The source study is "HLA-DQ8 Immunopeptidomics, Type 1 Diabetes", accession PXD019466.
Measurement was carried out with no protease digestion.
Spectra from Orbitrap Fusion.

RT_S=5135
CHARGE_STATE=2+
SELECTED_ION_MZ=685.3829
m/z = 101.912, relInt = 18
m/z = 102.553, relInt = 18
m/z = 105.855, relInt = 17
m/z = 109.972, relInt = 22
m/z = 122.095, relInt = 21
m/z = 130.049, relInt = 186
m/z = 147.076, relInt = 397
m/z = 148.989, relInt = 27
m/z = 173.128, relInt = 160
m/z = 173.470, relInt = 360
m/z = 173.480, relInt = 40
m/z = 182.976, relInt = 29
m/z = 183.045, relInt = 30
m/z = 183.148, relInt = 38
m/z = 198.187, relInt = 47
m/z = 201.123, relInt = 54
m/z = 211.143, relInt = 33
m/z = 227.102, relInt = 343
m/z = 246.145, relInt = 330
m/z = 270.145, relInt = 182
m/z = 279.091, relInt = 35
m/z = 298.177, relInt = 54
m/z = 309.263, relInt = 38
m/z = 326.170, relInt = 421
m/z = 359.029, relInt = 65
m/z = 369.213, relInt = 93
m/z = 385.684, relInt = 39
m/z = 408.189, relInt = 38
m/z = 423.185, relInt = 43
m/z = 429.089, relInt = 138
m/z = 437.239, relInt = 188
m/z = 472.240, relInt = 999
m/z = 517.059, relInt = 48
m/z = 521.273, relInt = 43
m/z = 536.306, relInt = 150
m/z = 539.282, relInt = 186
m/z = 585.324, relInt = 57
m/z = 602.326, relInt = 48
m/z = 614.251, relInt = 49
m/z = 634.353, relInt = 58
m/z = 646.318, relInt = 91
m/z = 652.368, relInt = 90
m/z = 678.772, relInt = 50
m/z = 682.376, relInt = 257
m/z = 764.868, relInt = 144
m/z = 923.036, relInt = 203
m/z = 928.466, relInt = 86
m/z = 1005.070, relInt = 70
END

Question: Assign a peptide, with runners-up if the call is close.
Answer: SLSVSTLPLPEVQ, probability 99%

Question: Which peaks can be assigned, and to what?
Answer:
mz,ion
130.049,y1-NH3
147.076,y1
173.128,a2
183.148,internal-LP-CO
201.123,b2
211.143,internal-LP
227.102,internal-PE
246.145,y2
270.145,b3-H2O
326.170,internal-PEV
369.213,b4-H2O
437.239,internal-PLPE
472.240,y4
536.306,internal-PLPEV
585.324,y5
682.376,y6

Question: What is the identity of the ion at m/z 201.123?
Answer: The annotation at m/z 201.123 is b2, which stands for the first 2 residues (SL), charge 1+.

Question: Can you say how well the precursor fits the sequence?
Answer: Calculated m/z: 685.3823; error: +0.9 ppm.

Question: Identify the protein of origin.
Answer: Cytokine receptor common subunit gamma (IL2RG, P31785), residues 49 to 61.